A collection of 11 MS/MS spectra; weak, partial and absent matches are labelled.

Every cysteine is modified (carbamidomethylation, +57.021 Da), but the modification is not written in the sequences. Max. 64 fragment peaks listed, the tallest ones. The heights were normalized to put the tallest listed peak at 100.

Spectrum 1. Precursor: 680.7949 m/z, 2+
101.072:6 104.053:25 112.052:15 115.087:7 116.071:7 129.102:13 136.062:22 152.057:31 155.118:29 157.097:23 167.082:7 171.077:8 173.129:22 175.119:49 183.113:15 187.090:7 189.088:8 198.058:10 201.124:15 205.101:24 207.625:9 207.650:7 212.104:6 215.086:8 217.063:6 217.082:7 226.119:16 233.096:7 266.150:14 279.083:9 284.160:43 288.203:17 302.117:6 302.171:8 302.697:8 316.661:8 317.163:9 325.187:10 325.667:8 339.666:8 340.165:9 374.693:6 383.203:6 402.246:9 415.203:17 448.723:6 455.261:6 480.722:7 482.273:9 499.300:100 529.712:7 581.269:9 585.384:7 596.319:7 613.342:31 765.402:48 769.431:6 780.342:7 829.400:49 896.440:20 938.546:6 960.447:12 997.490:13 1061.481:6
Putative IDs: not identified

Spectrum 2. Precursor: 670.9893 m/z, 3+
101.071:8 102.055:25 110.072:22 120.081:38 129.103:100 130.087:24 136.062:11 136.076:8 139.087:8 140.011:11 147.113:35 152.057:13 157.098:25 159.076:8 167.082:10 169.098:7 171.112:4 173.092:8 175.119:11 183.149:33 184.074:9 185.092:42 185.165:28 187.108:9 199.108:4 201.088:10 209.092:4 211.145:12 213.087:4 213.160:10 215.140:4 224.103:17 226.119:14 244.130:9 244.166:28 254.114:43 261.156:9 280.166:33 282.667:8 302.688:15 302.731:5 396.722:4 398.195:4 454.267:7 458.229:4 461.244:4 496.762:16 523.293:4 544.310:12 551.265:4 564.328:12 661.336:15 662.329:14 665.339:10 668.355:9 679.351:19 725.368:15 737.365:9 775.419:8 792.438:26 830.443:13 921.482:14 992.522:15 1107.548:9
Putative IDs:
1. SPS[Phospho]PLKDVDAELDRFNK: good
2. S[Phospho]PSPLKDVDAELDRFNK: speculative
Localization is not certain.
Ion assignments (best match): imm(E) = 102.06, imm(F) = 120.08, y1-H2O = 129.10, y1-NH3 = 130.09, y1 = 147.11, a2 = 157.10, b2-H2O = 167.08, internal AE-CO = 173.09, internal PL-CO = 183.15, b2 = 185.09, internal AE = 201.09, internal PL = 211.15, y2-NH3 = 244.13, b3-H3PO4 = 254.11, y2 = 261.16, y4++ = 282.67, y6++ = 396.72, internal PLKD = 454.27, internal KDVD = 458.23, y7++ = 461.24, y8++ = 496.76, y4 = 564.33, y5-NH3 = 662.33, internal PLKDVD = 668.36, y5 = 679.35, y12++ = 725.37, y6-NH3 = 775.42, y6 = 792.44, y14++ = 830.44, y7 = 921.48, y8 = 992.52, y9 = 1107.55

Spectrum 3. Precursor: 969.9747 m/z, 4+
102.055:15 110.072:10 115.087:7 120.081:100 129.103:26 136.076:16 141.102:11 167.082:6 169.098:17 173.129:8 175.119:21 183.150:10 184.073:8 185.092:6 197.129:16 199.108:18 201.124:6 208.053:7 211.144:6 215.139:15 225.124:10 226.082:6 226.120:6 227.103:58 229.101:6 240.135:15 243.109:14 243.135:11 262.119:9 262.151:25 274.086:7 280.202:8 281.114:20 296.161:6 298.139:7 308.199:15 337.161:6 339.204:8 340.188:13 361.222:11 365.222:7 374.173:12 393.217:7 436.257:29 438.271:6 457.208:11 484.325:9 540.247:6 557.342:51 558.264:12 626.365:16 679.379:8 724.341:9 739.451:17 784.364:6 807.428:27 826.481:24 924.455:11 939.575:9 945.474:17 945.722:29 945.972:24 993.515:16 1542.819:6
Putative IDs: not identified

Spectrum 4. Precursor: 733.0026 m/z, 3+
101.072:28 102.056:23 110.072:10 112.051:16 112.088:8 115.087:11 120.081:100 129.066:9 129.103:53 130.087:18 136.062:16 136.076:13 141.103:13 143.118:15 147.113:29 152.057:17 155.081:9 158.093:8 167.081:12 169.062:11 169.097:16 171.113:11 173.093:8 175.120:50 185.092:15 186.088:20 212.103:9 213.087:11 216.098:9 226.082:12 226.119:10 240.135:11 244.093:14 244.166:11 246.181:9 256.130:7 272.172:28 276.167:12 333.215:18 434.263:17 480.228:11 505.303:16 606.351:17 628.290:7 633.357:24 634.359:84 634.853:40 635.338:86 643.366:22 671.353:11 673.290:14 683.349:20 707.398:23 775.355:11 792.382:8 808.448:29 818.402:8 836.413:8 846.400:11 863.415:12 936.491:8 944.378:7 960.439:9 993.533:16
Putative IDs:
1. QGSRFS[Phospho]FANEGQTTTATSVK: tentative
2. QGS[Phospho]RFSFANEGQTTTATSVK: tentative
Localization is not certain.
Ion assignments (best match): a1 = 101.07, imm(E) = 102.06, imm(R-NH3) = 112.09, imm(F) = 120.08, y1-H2O = 129.10, y1-NH3 = 130.09, y1 = 147.11, a2 = 158.09, b2-NH3 = 169.06, b2 = 186.09, y2 = 246.18, y3 = 333.22, y4 = 434.26, y5 = 505.30, y6 = 606.35, y7 = 707.40, b7-H3PO4 = 792.38, y8 = 808.45, b8-H3PO4 = 863.42, y9 = 936.49, b8-NH3 = 944.38, y10 = 993.53

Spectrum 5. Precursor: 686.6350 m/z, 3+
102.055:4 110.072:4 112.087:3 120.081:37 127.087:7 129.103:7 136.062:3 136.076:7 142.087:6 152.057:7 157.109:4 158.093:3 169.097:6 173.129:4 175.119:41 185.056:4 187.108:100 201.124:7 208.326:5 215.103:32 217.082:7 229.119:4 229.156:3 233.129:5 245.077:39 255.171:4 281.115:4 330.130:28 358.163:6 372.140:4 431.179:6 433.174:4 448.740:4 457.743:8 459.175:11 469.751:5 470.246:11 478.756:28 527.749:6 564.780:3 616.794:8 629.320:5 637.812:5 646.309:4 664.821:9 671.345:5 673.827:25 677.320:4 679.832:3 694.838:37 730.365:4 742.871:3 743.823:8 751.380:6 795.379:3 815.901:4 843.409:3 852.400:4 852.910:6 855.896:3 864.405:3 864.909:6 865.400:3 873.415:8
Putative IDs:
1. DVDELPYGDERPSS[Phospho]SRR: tentative
2. DVDELPYGDERPS[Phospho]SSRR: speculative
3. DVDELPYGDERPSSS[Phospho]RR: speculative
Localization is not certain.
Ion assignments (best match): imm(E) = 102.06, imm(R-NH3) = 112.09, imm(Y) = 136.08, y1-H2O = 157.11, y1-NH3 = 158.09, y1 = 175.12, a2 = 187.11, b2 = 215.10, internal DE-CO = 217.08, internal DE = 245.08, b3 = 330.13, internal DEL = 358.16, a4 = 431.18, internal PYGD = 433.17, b4 = 459.18, y8-H3PO4++ = 478.76, y8++ = 527.75, y10-H3PO4++ = 564.78, y11-H3PO4++ = 646.31, y6-H3PO4 = 671.35, y12-H3PO4++ = 694.84, y12++ = 743.82, y13-H3PO4++ = 751.38, y14-H3PO4++ = 815.90, y14-H2O++ = 855.90, y14++ = 864.91, y14++ isotope = 865.40, y15-H3PO4++ = 873.42

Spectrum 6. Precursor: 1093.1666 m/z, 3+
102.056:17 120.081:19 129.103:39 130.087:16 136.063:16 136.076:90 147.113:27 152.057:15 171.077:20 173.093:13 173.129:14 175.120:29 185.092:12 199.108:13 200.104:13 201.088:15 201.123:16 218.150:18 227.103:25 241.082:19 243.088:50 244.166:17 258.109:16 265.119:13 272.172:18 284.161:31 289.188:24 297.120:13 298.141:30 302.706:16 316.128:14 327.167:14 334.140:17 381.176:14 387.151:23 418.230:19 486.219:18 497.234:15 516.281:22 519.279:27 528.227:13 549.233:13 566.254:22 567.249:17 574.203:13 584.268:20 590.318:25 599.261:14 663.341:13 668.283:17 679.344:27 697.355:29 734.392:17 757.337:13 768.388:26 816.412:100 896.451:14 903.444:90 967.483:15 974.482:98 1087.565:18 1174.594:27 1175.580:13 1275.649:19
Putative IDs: unassigned

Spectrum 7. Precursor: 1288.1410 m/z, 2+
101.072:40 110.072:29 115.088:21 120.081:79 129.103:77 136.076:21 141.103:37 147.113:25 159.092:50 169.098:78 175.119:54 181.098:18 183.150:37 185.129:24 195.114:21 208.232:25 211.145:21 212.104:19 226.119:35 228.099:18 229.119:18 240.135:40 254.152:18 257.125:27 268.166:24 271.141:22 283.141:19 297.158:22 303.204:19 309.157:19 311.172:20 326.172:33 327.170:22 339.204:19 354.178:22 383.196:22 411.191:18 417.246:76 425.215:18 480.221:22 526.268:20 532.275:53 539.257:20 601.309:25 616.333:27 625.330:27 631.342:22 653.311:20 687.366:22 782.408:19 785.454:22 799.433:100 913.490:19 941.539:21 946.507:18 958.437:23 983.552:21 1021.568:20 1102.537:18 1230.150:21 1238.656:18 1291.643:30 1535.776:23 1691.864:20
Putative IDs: none found

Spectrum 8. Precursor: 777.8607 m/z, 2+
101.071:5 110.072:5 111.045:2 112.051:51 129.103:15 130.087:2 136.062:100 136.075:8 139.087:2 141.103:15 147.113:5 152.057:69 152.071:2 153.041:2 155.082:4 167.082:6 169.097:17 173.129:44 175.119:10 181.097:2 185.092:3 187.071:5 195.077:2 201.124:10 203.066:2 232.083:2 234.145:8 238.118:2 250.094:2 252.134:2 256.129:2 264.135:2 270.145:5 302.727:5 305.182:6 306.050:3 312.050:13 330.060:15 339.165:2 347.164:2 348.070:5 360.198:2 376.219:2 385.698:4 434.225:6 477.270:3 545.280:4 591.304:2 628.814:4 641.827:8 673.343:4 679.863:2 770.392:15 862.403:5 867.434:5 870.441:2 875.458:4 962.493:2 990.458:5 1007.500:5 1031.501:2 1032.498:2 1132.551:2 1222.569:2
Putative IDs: none found

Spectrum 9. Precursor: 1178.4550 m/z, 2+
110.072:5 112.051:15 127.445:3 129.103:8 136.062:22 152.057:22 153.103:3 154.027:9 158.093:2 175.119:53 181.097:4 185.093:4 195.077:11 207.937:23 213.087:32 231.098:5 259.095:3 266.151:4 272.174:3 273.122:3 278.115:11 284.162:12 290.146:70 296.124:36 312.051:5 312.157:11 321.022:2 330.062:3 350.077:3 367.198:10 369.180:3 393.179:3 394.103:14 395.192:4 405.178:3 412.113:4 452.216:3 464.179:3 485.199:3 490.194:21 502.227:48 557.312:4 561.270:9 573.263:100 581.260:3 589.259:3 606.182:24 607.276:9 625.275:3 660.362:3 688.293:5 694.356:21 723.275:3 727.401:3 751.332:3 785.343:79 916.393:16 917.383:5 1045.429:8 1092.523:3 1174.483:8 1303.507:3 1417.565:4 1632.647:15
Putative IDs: no confident match

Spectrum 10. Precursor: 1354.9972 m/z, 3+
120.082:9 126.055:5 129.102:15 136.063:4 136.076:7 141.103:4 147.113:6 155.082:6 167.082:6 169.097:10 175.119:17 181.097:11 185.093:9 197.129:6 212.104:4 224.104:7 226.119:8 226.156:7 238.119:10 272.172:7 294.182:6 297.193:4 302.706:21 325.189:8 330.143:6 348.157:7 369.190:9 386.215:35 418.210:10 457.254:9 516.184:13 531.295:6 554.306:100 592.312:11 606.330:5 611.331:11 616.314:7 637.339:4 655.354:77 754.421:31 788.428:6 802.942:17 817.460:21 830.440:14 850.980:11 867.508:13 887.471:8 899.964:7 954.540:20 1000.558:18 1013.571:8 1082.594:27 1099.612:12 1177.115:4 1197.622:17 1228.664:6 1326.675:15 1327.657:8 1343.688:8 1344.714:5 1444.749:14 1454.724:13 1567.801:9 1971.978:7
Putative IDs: not identified

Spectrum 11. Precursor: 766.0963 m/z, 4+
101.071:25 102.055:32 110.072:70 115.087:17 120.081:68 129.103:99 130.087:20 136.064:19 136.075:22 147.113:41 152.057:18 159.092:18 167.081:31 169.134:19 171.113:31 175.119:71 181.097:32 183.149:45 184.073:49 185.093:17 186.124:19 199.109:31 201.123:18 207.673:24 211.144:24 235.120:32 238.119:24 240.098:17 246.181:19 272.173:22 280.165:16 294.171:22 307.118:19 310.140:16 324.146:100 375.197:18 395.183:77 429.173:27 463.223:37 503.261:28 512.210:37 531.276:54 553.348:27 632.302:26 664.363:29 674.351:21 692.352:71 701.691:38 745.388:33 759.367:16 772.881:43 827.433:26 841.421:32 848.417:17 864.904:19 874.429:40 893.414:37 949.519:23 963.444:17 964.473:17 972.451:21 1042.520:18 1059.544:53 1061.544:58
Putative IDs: no peptide assigned

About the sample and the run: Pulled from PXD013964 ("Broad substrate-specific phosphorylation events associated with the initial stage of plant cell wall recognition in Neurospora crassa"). organism=Neurospora crassa. What were the spectra measured on? Q Exactive.